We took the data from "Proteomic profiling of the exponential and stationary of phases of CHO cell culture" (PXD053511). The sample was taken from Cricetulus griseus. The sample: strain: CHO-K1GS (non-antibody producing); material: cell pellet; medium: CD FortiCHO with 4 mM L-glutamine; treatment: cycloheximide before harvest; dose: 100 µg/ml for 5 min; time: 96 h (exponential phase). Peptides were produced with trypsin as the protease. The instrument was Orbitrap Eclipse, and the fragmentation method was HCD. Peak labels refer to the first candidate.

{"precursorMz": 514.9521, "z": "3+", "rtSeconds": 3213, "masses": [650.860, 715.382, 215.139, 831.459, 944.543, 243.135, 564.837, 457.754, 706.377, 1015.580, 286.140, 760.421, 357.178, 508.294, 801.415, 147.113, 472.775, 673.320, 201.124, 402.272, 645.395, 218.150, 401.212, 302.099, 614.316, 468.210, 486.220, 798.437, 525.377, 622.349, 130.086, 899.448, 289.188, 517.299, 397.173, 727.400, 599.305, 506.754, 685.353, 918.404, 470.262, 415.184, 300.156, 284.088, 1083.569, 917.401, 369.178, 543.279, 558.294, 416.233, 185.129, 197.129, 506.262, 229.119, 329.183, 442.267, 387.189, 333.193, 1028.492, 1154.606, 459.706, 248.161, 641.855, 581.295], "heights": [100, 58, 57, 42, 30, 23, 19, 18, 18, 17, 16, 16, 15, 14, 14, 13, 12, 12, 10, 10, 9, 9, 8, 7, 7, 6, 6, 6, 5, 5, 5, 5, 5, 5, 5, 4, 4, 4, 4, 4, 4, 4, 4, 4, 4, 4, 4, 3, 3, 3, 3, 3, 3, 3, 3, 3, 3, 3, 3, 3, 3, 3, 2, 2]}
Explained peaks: 147.11 -> y1, 218.15 -> y2, 289.19 -> y3, 402.27 -> y4, 517.30 -> y5, 645.40 -> y6, 760.42 -> y7, 831.46 -> y8, 416.23 -> y8 2+, 944.54 -> y9, 472.78 -> y9 2+, 1015.58 -> y10, 508.29 -> y10 2+, 564.84 -> y11 2+, 622.35 -> y12 2+, 650.86 -> y13 2+, 715.38 -> y14 2+, 243.14 -> b2, 300.16 -> b3, 415.18 -> b4, 599.31 -> b6, 130.09 -> y1-NH3, 201.12 -> y2-NH3, 641.86 -> y13-H2O 2+, 706.38 -> y14-H2O 2+, 397.17 -> b4-H2O, 581.30 -> b6-H2O, 215.14 -> a2, 387.19 -> a4, 185.13 -> internal-LA, 229.12 -> internal-DL, 284.09 -> internal-EGD-H2O, 286.14 -> internal-GDL, 302.10 -> internal-EGD, 357.18 -> internal-GDLA
Rank 1: LEGDLALADKDLAAK
Conf.: high
Monoisotopic mass: 1541.8301 Da
Precursor error: +2.8 ppm
Share of listed intensity explained: 79%
Cleavages seen: 14 of 14
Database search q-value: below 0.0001
Taxon: Cricetulus griseus
Observed mass: 1541.834 Da